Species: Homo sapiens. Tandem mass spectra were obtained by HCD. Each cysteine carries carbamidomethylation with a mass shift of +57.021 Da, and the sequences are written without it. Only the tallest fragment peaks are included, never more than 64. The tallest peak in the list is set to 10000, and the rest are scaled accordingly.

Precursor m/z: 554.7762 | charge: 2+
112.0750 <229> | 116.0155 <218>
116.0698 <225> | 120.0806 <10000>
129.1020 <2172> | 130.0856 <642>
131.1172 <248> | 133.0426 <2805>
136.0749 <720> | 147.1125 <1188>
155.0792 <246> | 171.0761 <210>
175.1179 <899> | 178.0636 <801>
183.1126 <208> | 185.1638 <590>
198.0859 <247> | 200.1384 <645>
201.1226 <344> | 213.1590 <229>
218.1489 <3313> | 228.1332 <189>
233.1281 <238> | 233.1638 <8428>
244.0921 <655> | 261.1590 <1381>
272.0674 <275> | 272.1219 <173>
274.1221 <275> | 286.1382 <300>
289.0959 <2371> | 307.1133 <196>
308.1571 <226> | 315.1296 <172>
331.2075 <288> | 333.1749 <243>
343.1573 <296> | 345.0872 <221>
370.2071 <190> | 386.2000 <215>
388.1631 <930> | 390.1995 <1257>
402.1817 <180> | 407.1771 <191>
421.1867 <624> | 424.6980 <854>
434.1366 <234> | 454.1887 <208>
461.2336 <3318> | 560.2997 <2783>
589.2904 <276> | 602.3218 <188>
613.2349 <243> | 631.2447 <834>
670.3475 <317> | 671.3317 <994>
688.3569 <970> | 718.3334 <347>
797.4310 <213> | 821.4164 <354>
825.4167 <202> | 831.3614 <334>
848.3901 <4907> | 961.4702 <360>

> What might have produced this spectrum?
FLCQVAGDAK
Match confidence: confident
Could also be: n/a

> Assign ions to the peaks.
120.0806 (F immonium); 129.1020 (y1-18); 130.0856 (y1-17); 133.0426 (C(cam) immonium); 147.1125 (y1); 200.1384 (y2-18); 201.1226 (y2-17); 218.1489 (y2); 228.1332 (internal QV); 233.1638 (a2); 244.0921 (internal AGD); 261.1590 (b2); 274.1221 (internal LC); 289.0959 (internal CQ); 315.1296 (internal AGDA); 333.1749 (y3); 343.1573 (internal VAGD); 388.1631 (internal CQV); 390.1995 (y4); 402.1817 (internal LCQ); 421.1867 (b3); 424.6980 (y8^2); 461.2336 (y5); 560.2997 (y6); 670.3475 (y7-18); 671.3317 (y7-17); 688.3569 (y7); 831.3614 (y8-17); 848.3901 (y8); 961.4702 (y9)

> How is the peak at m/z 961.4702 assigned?
What appears at m/z 961.4702 is y9, namely the last 9 residues (LCQVAGDAK), charge 1+.